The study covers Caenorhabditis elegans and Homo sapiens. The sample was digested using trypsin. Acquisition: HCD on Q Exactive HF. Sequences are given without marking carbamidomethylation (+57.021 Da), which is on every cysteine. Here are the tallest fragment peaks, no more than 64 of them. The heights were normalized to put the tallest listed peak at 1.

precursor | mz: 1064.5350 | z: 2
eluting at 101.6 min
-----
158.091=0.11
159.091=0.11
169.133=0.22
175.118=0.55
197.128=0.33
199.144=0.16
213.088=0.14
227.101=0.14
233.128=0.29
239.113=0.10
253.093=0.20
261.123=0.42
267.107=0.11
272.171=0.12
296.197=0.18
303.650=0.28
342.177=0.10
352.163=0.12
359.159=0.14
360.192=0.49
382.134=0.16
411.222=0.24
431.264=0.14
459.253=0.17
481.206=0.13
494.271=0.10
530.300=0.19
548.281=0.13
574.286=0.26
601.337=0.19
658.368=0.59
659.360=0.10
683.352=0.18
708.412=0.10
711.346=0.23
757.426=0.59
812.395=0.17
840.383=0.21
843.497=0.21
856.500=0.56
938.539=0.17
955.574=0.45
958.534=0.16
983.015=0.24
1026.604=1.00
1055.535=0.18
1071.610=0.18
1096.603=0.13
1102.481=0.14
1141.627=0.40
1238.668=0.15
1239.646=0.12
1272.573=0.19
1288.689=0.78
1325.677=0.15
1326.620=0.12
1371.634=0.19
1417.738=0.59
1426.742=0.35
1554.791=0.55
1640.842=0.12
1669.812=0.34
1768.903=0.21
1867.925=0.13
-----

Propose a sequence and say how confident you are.
YPVVDHEFDAVVVGAGGAGLR
Posterior probability: 99%
Other candidates: none close

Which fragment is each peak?
y1-NH3 at 158.091, PV-CO internal at 169.133, y1 at 175.118, PV internal at 197.128, VV internal at 199.144, a2 at 233.128, HE-CO internal at 239.113, DH internal at 253.093, b2 at 261.123, HE internal at 267.107, PVV internal at 296.197, b3-H2O at 342.177, VDH internal at 352.163, b3 at 360.192, DHE internal at 382.134, PVVD internal at 411.222, a4 at 431.264, b4 at 459.253, VDHE internal at 481.206, y6 at 530.300, PVVDH internal at 548.281, b5 at 574.286, y7 at 601.337, y8 at 658.368, a6 at 683.352, b6 at 711.346, y9 at 757.426, a7 at 812.395, b7 at 840.383, y10 at 856.500, y11-NH3 at 938.539, y11 at 955.574, y20++ at 983.015, y12 at 1026.604, p-H2O++ at 1055.535, b9 at 1102.481, y13 at 1141.627, b11 at 1272.573, y14 at 1288.689, b12 at 1371.634, y15 at 1417.738, y16 at 1554.791, y17 at 1669.812, y18 at 1768.903

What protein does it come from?
Succinate dehydrogenase [ubiquinone] flavoprotein subunit, mitochondrial (SDHA, P31040, Homo sapiens), residues 55 to 75.